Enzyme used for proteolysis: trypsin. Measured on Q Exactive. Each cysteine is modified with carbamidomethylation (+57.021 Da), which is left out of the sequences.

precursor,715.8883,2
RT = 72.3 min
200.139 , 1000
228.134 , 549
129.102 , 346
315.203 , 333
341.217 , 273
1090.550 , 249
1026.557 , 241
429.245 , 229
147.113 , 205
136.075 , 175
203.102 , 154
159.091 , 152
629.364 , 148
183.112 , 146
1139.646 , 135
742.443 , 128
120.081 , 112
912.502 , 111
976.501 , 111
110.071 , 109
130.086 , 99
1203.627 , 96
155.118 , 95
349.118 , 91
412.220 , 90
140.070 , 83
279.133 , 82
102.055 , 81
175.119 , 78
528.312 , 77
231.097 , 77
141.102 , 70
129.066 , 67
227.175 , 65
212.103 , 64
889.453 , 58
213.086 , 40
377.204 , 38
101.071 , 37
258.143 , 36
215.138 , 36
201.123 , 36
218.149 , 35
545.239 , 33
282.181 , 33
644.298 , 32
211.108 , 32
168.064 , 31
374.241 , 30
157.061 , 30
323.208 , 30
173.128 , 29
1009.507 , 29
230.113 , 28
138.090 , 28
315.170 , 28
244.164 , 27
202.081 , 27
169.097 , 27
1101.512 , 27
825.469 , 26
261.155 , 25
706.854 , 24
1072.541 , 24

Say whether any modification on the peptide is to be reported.
Reportable modification: yes; oxidation on M6.

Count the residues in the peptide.
Residues: 13.

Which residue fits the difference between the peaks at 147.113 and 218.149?
Subtraction gives 71.036, which matches the residue mass of alanine (A) (71.037).

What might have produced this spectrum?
{"NLINSM[+15.9949]LTVNPAK": 0.99}

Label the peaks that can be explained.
{"129.102": "y1-H2O", "130.086": "y1-NH3", "141.102": "PA-CO internal", "147.113": "y1", "169.097": "PA internal", "200.139": "a2", "201.123": "y2-NH3", "202.081": "NS internal", "211.108": "b2-NH3", "212.103": "NP internal", "215.138": "LT internal", "218.149": "y2", "227.175": "LI internal", "228.134": "b2", "315.203": "y3", "323.208": "b3-H2O", "341.217": "b3", "349.118": "NSM[+15.9949] internal", "412.220": "y4-NH3", "429.245": "y4", "528.312": "y5", "629.364": "y6", "742.443": "y7", "976.501": "y9", "1026.557": "y10-CH4SO", "1072.541": "y10-H2O", "1090.550": "y10", "1139.646": "y11-CH4SO", "1203.627": "y11"}

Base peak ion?
The ion a2 gives the peak at m/z 200.139; it corresponds to the first 2 residues (NL), charge 1+, minus CO.

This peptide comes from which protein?
calcium/calmodulin-dependent protein kinase (MEDL_34569, A0A8S3SJZ9), residues 182 to 194.